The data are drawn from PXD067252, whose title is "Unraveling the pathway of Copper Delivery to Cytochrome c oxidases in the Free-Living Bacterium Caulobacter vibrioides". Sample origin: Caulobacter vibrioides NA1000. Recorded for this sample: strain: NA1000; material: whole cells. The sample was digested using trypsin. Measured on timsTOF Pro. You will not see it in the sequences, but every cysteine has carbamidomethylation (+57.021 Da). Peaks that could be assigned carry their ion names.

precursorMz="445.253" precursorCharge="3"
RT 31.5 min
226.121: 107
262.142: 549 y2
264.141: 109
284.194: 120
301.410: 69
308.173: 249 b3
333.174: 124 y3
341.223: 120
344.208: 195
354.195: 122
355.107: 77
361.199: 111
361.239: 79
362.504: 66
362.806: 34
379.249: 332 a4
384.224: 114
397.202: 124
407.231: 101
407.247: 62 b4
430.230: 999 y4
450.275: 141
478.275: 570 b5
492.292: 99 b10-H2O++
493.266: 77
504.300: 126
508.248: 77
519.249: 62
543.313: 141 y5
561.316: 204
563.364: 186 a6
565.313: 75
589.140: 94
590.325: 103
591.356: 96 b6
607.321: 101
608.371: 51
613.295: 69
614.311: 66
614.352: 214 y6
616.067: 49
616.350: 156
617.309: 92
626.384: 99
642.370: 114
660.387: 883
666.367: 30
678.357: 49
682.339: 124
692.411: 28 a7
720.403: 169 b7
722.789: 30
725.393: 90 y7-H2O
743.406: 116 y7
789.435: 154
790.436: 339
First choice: LHGVALEALPADK
Assignment confidence: 0.99
Modifications: none
Elemental formula: C60H100N16O18
Theoretical neutral mass: 1332.7402 Da
Bonds covered: 9 of 12
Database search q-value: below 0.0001
Protein match: Peptidase, M14 family (CCNA_00313, A0A0H3C5L8)
Organism: Caulobacter vibrioides
Order not shown by the fragments: L1-G3, D12-K13